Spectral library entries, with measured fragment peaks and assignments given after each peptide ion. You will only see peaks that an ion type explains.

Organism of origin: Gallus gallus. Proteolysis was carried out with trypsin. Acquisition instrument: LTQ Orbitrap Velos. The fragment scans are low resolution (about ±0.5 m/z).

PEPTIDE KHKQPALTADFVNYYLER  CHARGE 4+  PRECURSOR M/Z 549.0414
<pre>
175.13,221 y1
249.26,208 b2-NH3
304.32,235 y2
372.39,112 y5²⁺
417.35,999 y3
418.37,258 y3 iso1
429.55,167 y6²⁺
580.34,786 y4
581.38,322 y4 iso1
602.43,197 b5-NH3
619.52,639 b5 or b11²⁺
669.04,345 b12²⁺
726.15,404 b13²⁺
743.50,256 y5
807.64,119 b14²⁺
857.49,217 y6
964.57,136 y16²⁺
</pre>
Conf.: firm, 99%

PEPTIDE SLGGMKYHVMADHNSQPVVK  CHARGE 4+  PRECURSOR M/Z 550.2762
<pre>
173.07,999 a2
183.18,54 b2-H2O
201.09,328 b2
240.21,24 b3-H2O
246.26,65 y2
437.83,171 b8²⁺
442.29,125 y4
570.30,68 y5
574.37,42 b6
613.54,106 y11²⁺
657.48,154 y6
663.08,103 y12²⁺
666.91,687 y18³⁺
771.59,172 y7 or b14²⁺
</pre>
Conf.: firm, 99%

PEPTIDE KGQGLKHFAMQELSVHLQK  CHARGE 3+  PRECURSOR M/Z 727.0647
<pre>
257.37,96 y2-H2O
258.26,97 y2-NH3
275.13,93 y2
388.48,127 y3
484.52,430 b5 or b9²⁺
525.45,343 y4
550.06,424 b10²⁺
612.45,421 b6
678.32,845 b12²⁺
684.58,534 y18³⁺
769.73,229 b14-H2O²⁺
778.83,326 b14²⁺
784.66,337 y13²⁺
824.69,641 y7
825.64,424 y7 iso1
828.27,627 b15²⁺
887.85,281 b16-H2O²⁺
896.80,999 b16²⁺ or b8
933.80,262 y16²⁺
953.00,606 b17²⁺
953.71,990 y8
954.63,366 y8 iso1
1008.42,181 b18-H2O²⁺
1017.36,655 b18²⁺
1026.25,826 y18²⁺
1081.61,284 y9
1082.72,145 y9 iso1
1098.61,144 b10
1212.71,177 y10
1213.84,162 y10 iso1
1283.80,123 y11
1284.77,78 y11 iso1
1430.96,26 y12
</pre>
Conf.: firm, 99%

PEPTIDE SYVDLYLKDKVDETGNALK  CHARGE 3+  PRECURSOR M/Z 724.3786
<pre>
223.12,999 a2
251.22,636 b2
260.26,89 y2
302.27,61 y6²⁺
350.27,51 b3
447.23,139 b4-H2O
465.25,140 b4
502.41,121 y5
560.33,182 b5-H2O
603.43,118 y6
604.57,120 b10-H2O²⁺
641.44,117 y17³⁺
659.41,113 y12²⁺
732.53,177 y7
797.79,305 y14²⁺
847.58,875 y8
848.56,244 y8 iso1
854.30,232 y15²⁺
911.75,489 y16²⁺
946.55,385 y9
947.66,206 y9 iso1
961.40,341 y17²⁺
1074.58,78 y10
1075.66,58 y10 iso1
1097.74,172 b9
1098.73,94 b9 iso1
1225.78,89 b10
1226.65,26 b10 iso1
1317.91,64 y12
</pre>
Conf.: firm, 99%

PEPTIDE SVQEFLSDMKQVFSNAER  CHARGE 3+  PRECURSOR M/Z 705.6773
<pre>
315.40,40 b3
362.53,71 y6²⁺
375.41,38 y3
411.89,27 y7²⁺
426.42,38 b4-H2O
444.46,58 b4
489.41,103 y4
540.12,77 y9²⁺
573.42,72 b5-H2O
576.40,451 y5
577.37,133 y5 iso1
591.61,112 b5
605.62,163 y10²⁺
644.07,638 y16³⁺
647.57,444 b11²⁺
662.83,148 y11²⁺
723.48,962 y6
724.49,293 y6 iso1
763.16,462 y13²⁺
770.70,243 b13²⁺
822.50,162 y7
836.67,466 y14²⁺
901.27,620 y15²⁺
906.41,123 b8 or b16²⁺
965.29,999 y16²⁺
1037.52,46 b9
1038.54,33 b9 iso1
1165.62,57 b10
1166.80,26 b10 iso1
1293.77,75 b11
1294.74,45 b11 iso1
1392.81,37 b12
</pre>
Conf.: firm, 99%